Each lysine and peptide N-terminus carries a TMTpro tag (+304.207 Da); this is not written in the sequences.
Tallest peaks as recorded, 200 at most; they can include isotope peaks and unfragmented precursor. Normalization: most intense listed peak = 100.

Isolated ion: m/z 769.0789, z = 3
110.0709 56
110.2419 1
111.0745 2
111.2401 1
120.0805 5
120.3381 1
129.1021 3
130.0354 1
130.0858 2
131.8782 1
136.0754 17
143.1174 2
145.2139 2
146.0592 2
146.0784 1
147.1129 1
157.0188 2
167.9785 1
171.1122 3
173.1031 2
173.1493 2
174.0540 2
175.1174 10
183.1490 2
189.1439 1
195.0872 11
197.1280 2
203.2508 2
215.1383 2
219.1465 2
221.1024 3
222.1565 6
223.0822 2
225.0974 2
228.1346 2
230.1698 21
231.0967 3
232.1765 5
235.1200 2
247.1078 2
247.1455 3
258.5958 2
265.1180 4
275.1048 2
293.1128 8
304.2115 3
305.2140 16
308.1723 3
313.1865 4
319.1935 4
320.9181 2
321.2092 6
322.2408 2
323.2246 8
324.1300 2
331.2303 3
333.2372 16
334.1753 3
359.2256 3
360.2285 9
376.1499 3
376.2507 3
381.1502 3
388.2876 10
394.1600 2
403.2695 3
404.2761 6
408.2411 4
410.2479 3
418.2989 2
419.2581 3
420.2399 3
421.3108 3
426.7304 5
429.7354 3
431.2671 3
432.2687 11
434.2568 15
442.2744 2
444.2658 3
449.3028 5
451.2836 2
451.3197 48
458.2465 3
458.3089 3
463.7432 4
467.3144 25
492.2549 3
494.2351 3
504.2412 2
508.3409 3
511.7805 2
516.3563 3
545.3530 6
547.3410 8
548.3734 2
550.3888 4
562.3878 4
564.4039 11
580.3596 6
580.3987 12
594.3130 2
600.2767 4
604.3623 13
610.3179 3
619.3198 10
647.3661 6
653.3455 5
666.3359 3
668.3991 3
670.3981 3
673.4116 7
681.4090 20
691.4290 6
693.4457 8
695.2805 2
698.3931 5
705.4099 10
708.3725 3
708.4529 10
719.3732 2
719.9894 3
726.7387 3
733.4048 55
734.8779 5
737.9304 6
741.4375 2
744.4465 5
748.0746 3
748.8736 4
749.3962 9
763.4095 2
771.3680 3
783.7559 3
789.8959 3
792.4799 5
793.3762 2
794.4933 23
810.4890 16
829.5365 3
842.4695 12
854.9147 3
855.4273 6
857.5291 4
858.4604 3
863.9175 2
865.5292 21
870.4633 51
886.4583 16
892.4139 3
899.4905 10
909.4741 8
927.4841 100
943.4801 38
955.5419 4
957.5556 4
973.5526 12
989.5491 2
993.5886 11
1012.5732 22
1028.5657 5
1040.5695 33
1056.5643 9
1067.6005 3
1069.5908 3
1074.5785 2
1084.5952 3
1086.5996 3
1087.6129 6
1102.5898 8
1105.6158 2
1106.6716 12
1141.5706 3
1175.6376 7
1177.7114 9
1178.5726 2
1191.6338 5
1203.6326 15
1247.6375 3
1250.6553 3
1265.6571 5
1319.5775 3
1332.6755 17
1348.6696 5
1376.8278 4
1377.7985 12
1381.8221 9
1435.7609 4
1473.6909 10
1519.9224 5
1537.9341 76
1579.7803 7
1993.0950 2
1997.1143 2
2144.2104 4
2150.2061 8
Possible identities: unassigned
Neutral mass: 2304.215 Da

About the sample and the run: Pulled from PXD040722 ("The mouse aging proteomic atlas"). The material is from Mus musculus. Experimental condition: strain: C57BL/6J; genotype: wild type; mixed in run: ages 6, 15, 24 and 30 months. Digestion enzyme: trypsin. MS/MS acquired on Orbitrap Fusion Lumos.